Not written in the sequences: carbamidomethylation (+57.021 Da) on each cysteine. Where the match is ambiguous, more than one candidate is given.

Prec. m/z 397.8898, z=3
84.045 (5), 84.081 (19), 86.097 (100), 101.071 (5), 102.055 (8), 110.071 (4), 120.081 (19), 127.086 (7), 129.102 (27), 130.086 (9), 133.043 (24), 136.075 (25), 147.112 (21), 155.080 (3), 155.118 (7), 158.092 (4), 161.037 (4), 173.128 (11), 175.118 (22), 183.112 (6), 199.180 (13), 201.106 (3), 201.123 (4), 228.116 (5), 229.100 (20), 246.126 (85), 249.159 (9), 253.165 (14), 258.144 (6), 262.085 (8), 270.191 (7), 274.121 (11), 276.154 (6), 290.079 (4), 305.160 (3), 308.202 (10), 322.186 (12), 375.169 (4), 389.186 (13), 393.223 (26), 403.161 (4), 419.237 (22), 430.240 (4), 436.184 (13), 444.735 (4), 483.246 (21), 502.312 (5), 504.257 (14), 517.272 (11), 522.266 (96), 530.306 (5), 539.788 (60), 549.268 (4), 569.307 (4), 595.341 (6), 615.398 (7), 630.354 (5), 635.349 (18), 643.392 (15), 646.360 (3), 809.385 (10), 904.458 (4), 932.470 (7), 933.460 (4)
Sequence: LLRPYICEK
Confidence: 99%
PTMs: only the fixed ones
Formula: C54H90N14O14S
Calculated monoisotopic mass: 1190.6482 Da
Error: -0.5 ppm
Share of listed intensity explained: 43%
Cleavages seen: 7 of 8
Protein match: C-type lectin domain-containing protein (A0A7M7QLH5)
Location: 156-164
Neutral mass: 1190.648 Da
Order taken from the database: P4-Y5
Peak annotations: 84.045 is immonium E-H2O, 84.081 is immonium K-NH3, 86.097 is immonium L/I, 102.055 is immonium E, 129.102 is y1-H2O, 130.086 is y1-NH3, 133.043 is immonium C(cam), 136.075 is immonium Y, 147.112 is y1, 199.180 is a2, 258.144 is y2-H2O, 276.154 is y2, 403.161 is internal-ICE, 436.184 is y3, 483.246 is y7^2, 530.306 is internal-LRPY, 539.788 is y8^2, 549.268 is y4, 615.398 is a5, 643.392 is b5, 809.385 is y6

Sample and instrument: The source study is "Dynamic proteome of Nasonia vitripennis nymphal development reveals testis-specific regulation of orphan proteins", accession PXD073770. The specimen is from Nasonia vitripennis. Enzyme used for proteolysis: trypsin. The instrument used was Q Exactive HF.